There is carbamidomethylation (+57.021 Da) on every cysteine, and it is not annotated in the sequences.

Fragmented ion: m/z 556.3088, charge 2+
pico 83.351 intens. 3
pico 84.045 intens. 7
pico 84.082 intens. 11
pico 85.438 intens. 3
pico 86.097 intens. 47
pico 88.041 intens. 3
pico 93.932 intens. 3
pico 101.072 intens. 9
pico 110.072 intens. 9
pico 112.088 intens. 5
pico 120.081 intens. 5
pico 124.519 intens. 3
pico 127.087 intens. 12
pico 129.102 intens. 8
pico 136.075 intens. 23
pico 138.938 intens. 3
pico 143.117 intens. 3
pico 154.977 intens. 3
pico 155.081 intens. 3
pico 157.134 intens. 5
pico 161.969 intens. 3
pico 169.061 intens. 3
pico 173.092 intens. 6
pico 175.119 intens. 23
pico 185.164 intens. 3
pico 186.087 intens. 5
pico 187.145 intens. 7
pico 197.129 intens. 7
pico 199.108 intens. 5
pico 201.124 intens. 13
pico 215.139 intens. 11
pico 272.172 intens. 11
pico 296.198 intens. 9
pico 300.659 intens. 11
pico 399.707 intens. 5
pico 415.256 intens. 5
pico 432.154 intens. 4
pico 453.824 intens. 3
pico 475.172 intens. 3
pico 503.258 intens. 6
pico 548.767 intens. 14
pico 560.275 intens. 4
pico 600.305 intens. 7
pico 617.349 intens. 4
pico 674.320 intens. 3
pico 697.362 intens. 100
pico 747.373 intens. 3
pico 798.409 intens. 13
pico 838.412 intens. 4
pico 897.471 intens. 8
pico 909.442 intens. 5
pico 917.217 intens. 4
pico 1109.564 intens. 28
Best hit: LTVTPPPSSGR - confident
Chemical formula: C48H82N14O16
Calculated mass: 1110.6033 Da
Mass error: -0.2 ppm
Bond coverage: 6 of 10
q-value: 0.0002
From protein: Type VI secretion system component TssM1 (tssM1, Q9I755)
Location: 1024-1034
Species: Pseudomonas aeruginosa
Order taken from the database: L1-T2, P7-G10
Fragment assignments: L/I immonium at 86.097, R-NH3 immonium at 112.088, y1 at 175.119, a2 at 187.145, b2-H2O at 197.129, int TP at 199.108, int TV at 201.124, b2 at 215.139, b3-H2O at 296.198, y6(2+) at 300.659, y8(2+) at 399.707, b4 at 415.256, y5 at 503.258, y6 at 600.305, y7 at 697.362, y8 at 798.409, y9 at 897.471

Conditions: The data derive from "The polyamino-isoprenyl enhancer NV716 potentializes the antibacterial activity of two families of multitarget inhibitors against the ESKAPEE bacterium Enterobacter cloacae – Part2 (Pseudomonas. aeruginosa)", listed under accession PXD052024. Derived from Pseudomonas aeruginosa BWHPSA046. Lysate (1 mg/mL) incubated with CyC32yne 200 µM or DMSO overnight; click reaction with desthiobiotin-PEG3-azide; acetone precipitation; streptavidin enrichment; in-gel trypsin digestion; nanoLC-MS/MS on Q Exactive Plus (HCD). Protein cleavage by trypsin. Data were collected on Q Exactive Plus. These are deconvoluted peaks, so an ion of higher charge, the precursor included, can appear at its 1+ m/z.